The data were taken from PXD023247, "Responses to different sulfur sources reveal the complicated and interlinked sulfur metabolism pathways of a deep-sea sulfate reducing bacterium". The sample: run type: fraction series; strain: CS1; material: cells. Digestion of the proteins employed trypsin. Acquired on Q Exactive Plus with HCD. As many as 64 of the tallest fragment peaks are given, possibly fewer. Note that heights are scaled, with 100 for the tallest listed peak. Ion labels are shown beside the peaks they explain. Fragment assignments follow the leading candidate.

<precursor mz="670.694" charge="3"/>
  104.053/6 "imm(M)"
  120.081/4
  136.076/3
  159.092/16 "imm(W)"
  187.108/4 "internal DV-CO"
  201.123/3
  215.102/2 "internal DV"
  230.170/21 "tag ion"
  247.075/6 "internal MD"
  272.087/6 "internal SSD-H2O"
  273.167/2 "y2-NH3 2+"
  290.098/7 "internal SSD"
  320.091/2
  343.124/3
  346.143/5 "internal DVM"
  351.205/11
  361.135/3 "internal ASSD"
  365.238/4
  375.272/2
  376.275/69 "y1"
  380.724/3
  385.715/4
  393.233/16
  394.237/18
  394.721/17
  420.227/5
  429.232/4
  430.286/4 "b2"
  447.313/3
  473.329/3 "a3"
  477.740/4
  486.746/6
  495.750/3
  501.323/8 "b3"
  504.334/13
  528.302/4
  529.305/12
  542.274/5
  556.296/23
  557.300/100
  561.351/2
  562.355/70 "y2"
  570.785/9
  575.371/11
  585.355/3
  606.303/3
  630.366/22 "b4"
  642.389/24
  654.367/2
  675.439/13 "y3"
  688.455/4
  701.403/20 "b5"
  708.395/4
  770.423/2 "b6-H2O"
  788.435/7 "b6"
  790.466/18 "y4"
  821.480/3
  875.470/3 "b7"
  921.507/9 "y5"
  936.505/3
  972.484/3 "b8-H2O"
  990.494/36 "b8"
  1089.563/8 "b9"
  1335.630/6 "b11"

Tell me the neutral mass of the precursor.
A neutral mass of 2009.060 Da follows from (m/z − 1.00728) × 3.

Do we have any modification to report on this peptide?
Yes. To report: a TMT 6/10/11-plex tag on the N-terminus and a TMT 6/10/11-plex tag on K14.

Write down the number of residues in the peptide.
Residues: 14.

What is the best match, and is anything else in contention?
(+229.16)-SLAEASSDVMDLWK(+229.16)
Confidence in the match: 99%
Looks chimeric with: (+229.16)-MIYALDM(+15.99)GALIAGAK(+229.16) [z=3] - y2 447.313, y3 504.334, y4 575.371, y5 688.455, b4 708.395, b5 821.480, b6 936.505